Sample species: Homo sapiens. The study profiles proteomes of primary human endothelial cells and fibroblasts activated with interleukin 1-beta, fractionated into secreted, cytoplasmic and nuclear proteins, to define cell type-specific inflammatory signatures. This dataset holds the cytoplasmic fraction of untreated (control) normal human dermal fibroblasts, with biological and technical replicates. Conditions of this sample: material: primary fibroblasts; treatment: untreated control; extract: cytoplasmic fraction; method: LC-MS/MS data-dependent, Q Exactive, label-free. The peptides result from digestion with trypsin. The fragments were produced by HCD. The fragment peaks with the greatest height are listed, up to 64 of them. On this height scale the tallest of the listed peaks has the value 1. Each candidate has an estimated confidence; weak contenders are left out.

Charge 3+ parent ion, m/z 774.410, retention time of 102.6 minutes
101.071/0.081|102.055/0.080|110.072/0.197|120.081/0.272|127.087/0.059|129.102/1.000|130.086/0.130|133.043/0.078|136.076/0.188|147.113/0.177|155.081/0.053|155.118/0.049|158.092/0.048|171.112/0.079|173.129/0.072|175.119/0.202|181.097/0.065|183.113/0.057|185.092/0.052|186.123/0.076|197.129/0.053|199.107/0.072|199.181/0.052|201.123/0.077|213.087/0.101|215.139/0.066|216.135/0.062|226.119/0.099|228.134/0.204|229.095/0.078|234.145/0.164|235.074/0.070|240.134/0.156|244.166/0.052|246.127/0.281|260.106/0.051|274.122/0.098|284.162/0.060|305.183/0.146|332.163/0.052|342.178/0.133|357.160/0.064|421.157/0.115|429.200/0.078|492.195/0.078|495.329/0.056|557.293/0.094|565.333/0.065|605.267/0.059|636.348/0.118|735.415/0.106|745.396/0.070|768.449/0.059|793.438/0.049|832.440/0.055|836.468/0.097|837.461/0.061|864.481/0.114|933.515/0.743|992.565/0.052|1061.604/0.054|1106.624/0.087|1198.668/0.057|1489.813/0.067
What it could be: {"C[Carbamidomethyl]LM[Oxidation]ALKVPTTEKPTVTVNFR": "90%"}
Chemical formula: C102H173N27O30S2
Theoretical neutral mass: 2320.2283 Da
Organism: Homo sapiens
Precursor neutral mass: 2320.208 Da
Stretches of unproven order: C1-L2, L5-V7, P8-E11, T16-F19
Marked peaks: imm. E 102.055, imm. F 120.081, a1 133.043, y1-NH3 158.092, y1 175.119, a2 246.127, b2 274.122, LM[Oxidation]A internal 332.163, b3-CH4SO 357.160, b3 421.157, PTTE internal 429.200, b4 492.195, b10-H2O++ 557.293, y5 636.348, y6 735.415, y13++ 745.396, b7-CH4SO 768.449, b7 832.440, y7 836.468, y8 933.515, y9 1061.604, y13 1489.813